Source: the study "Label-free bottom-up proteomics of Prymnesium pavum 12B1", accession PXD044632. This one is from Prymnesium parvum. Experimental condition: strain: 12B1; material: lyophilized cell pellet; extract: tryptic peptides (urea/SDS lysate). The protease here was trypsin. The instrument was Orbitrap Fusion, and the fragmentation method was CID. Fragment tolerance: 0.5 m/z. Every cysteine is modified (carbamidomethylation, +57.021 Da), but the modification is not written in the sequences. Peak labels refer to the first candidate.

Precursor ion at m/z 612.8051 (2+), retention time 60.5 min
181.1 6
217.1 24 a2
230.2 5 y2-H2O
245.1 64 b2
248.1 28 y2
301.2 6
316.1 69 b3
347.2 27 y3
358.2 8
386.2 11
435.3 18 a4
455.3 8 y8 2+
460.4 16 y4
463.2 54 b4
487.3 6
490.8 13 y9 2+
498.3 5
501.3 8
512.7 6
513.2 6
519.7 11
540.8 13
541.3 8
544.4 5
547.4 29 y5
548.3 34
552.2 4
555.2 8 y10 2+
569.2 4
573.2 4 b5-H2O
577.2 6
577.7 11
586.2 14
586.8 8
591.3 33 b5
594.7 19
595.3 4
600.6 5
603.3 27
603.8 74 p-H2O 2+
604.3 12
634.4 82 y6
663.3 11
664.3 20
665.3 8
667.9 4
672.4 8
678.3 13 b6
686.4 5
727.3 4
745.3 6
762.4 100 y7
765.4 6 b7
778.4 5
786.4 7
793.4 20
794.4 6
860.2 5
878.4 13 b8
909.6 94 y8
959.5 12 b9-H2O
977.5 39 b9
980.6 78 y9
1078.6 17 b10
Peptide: DEAFQSSLVTK [confident, 99%]
Mods: none | Theoretical neutral mass: 1223.6034 Da | Precursor mass error: -6.3 ppm | Share of listed intensity explained: 72% | Bond coverage: 10 of 10 | From protein: NAD(P) transhydrogenase, mitochondrial (AB1Y20_018514, A0AB34JNV4) | Taxon: Prymnesium parvum | Observed mass: 1223.596 Da | Residues the ladder does not order: none